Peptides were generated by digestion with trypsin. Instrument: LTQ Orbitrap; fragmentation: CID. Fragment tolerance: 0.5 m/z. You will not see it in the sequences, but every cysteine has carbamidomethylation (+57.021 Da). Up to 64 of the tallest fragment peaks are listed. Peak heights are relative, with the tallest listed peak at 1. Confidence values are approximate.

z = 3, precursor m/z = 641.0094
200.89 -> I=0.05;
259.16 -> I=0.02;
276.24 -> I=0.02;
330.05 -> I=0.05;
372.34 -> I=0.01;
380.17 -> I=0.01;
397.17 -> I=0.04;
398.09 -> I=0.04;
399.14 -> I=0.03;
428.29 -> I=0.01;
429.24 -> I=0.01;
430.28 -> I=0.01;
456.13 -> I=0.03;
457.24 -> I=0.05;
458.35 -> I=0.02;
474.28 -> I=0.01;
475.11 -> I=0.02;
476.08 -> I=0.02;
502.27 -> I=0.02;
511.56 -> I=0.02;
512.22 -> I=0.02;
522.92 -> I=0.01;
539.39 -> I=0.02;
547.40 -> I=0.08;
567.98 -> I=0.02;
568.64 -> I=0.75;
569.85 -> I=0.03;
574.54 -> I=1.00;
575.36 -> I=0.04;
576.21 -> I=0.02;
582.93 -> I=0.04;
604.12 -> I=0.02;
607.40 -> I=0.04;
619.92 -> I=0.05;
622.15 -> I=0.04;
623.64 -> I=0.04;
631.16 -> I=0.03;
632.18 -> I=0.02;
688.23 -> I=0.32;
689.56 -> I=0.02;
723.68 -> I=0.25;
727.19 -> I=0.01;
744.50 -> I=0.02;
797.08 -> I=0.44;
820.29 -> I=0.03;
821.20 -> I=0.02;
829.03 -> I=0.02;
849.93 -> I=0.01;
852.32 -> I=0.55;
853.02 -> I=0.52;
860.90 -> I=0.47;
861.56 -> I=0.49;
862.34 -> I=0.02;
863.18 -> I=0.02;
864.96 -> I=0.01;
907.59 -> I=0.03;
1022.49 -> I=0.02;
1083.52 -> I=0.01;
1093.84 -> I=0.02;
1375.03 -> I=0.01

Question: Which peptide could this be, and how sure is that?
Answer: TVQM(+15.99)APLAADYIENLKK (confidence 0.99)

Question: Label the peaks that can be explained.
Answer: 574.54: y15+++, 860.90: y15++, 797.08: y14++, 688.23: y12++, 723.68: y13++, 547.40: b5 or y9++, 607.40: y16+++, 582.93: y10++, 907.59: y7, 476.08: b4

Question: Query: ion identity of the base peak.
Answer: The peak at m/z 574.54 is the ion y15+++, which here means the last 15 residues (QMAPLAADYIENLKK), charge 3+.

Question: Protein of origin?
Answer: High-affinity zinc uptake system binding-protein ZnuA (znuA, A0A136WEP6, Anaerotignum neopropionicum), residues 267 to 283.

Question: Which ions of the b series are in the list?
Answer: b4.